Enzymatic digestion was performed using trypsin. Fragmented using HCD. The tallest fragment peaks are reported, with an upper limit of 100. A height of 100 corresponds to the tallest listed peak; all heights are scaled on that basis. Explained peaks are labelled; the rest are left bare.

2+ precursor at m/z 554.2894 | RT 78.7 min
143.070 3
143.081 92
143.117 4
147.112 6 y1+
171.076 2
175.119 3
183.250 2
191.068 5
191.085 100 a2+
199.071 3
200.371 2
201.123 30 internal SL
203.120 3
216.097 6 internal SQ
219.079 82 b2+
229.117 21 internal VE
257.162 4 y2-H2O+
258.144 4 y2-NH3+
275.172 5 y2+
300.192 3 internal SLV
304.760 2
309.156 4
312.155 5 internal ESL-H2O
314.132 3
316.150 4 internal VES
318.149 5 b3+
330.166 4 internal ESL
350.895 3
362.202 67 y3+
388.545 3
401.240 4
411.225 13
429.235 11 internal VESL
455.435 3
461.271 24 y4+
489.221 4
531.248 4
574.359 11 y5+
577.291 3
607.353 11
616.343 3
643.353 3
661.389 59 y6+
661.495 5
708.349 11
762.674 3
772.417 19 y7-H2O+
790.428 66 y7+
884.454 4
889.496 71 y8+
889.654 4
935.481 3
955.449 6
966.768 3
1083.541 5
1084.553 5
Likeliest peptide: SMVESLVSQK (confidence 99%)
PTMs: none | Molecular formula: C46H82N12O17S | Calculated monoisotopic mass: 1106.5642 Da | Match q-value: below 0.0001 | Source protein: Cysteine--tRNA ligase (cysS, Q6MKR7) | Position in protein: 123-132 | Taxon: Bdellovibrio bacteriovorus | Neutral mass: 1106.564 Da | Residues whose order the peaks leave open: S1-M2